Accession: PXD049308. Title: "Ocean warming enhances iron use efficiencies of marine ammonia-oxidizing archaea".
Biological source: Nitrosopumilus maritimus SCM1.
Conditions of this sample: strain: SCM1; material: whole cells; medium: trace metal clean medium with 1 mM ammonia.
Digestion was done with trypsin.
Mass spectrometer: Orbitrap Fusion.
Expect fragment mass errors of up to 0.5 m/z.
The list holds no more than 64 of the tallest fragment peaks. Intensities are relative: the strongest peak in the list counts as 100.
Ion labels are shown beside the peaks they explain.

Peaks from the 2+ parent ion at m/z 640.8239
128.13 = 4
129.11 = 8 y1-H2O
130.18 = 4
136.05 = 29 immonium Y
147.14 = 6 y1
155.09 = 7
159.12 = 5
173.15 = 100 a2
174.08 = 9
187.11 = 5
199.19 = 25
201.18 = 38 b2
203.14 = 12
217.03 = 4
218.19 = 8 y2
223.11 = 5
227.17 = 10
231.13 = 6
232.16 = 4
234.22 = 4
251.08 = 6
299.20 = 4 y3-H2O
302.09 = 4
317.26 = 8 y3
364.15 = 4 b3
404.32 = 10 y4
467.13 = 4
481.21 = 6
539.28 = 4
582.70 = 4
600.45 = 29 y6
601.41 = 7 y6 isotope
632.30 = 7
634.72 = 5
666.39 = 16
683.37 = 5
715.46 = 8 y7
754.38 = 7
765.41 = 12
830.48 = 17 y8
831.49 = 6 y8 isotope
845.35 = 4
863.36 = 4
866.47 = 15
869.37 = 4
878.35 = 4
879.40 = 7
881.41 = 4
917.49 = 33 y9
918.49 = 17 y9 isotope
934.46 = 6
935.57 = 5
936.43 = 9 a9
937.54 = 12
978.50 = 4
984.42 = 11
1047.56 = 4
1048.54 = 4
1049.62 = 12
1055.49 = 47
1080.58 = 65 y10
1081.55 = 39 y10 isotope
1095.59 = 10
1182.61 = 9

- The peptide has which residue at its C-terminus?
  Lysine (K)

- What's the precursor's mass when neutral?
  The expression (m/z − 1.00728) × 2 evaluates to 1279.633 Da.

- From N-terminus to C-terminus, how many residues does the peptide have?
  Residues: 12.

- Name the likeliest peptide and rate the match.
  #1 TVYSDDPVSVAK	firm, 99%

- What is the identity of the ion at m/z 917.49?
  Peak at m/z 917.49, assigned y9: the last 9 residues (SDDPVSVAK), charge 1+.